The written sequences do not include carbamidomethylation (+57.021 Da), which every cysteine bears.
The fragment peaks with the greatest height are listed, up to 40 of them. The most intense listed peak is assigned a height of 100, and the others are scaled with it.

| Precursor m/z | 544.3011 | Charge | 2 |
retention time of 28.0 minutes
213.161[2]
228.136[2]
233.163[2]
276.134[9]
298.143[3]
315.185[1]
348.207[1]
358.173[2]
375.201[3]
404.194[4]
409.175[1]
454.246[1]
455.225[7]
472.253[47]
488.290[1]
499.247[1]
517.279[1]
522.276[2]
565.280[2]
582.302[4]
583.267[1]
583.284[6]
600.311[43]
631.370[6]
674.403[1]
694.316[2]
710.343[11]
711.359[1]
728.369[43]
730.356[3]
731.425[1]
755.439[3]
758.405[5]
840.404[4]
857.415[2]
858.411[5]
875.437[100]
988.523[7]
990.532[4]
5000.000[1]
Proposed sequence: VIFQQPAER
Estimated confidence: 99%
Close rivals: none in contention
Mods: none; Elemental formula: C49H78N14O14; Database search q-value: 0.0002; Measured neutral mass: 1086.588 Da; Residues whose order the peaks leave open: A7-R9
Marked peaks: 213.16 (b2); 276.13 (int. FQ); 358.17 (y3-17); 375.20 (y3); 404.19 (int. FQQ); 454.25 (y4-18); 455.23 (y4-17); 472.25 (y4); 488.29 (b4); 517.28 (int. IFQQ); 582.30 (y5-18); 583.28 (y5-17); 600.31 (y5); 728.37 (y6); 858.41 (y7-17); 875.44 (y7); 988.52 (y8)

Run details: Source species: Adineta vaga. Recorded for this sample: material: whole animal soluble protein extract. Digestion was done with trypsin. Data acquired on timsTOF Pro.